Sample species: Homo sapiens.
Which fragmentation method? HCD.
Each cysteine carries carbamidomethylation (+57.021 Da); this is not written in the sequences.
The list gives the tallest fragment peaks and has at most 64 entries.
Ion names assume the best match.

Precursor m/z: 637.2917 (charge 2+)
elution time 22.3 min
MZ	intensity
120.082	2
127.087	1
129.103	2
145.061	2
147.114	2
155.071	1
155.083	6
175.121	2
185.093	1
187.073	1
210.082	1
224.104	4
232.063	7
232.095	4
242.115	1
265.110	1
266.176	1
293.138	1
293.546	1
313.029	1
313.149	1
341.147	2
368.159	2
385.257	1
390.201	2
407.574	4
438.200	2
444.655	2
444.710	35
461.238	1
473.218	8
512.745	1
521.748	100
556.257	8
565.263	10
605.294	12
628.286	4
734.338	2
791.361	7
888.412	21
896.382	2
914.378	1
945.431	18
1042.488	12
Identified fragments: 147.11 -> y(1) +K, 390.20 -> y(4) +GGE, 461.24 -> y(5) +A, 605.29 -> y(7) +GS, 734.34 -> y(8) +E, 791.36 -> y(9) +G, 888.41 -> y(10) +P, 444.71 -> y(10)(2+), 945.43 -> y(11) +G, 473.22 -> y(11)(2+), 1042.49 -> y(12) +P, 521.75 -> y(12)(2+), 565.26 -> y(13)(2+) +S, 145.06 -> b(2) +SG, 232.10 -> b(3) +S, 129.10 -> y(1)-H2O, 512.75 -> y(12)-H2O(2+), 556.26 -> y(13)-H2O(2+), 368.16 -> b(5)-H2O, 628.29 -> precursor-H2O(2+), 127.09 -> internal-PG-CO, 155.08 -> internal-PG, 185.09 -> internal-SP, 187.07 -> internal-GE, 224.10 -> internal-GSP-H2O, 242.12 -> internal-GSP, 341.15 -> internal-GPGE, 438.20 -> internal-PGPGE
Sequence: SGSPGPGEGSAGGEK
P(correct): 99%
Other candidates: n/a
Modifications: none | Elemental formula: C50H80N16O23 | Theoretical neutral mass: 1272.5582 Da | Bonds covered: 10 of 14 | Protein match: Transcription intermediary factor 1-beta (TRIM28, Q13263) | Protein positions: 17-31 | Protein's organism: Homo sapiens | Precursor neutral mass: 1272.569 Da